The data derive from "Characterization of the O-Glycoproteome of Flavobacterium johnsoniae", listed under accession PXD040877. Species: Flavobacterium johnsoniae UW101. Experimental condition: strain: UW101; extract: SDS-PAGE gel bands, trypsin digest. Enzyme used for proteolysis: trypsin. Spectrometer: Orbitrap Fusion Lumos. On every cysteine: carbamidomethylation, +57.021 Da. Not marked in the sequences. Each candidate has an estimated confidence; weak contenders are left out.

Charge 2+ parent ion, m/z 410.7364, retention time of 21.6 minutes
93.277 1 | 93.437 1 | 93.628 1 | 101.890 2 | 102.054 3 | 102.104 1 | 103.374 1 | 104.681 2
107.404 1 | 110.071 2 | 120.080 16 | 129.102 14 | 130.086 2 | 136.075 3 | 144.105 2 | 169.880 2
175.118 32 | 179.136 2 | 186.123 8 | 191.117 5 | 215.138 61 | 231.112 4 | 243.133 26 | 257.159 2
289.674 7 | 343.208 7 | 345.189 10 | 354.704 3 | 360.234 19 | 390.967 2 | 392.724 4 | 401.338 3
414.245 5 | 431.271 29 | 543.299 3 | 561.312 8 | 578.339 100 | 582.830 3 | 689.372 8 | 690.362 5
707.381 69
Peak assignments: 175.118 (y1 +R); 360.234 (y3 +GK); 431.271 (y4 +A); 578.339 (y5 +F); 289.674 (y5^2); 707.381 (y6 +E); 243.133 (b2 +IE); 343.208 (y3-NH3); 414.245 (y4-NH3); 561.312 (y5-NH3); 689.372 (y6-H2O); 690.362 (y6-NH3); 345.189 (y6-H2O^2); 215.138 (a2); 186.123 (int. GK); 257.159 (int. AGK); 102.054 (Imm-E); 120.080 (Imm-F)
Suggested sequence: IEFAGKR (confidence 0.99)
PTMs: none
Calculated mass: 819.4603 Da
Share of listed intensity explained: 86%
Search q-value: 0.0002
From protein: T9SS C-terminal target domain-containing protein (Fjoh_3194, A5FF07)
Organism: Flavobacterium johnsoniae
Precursor neutral mass: 819.458 Da
Residues the ladder does not order: G5-K6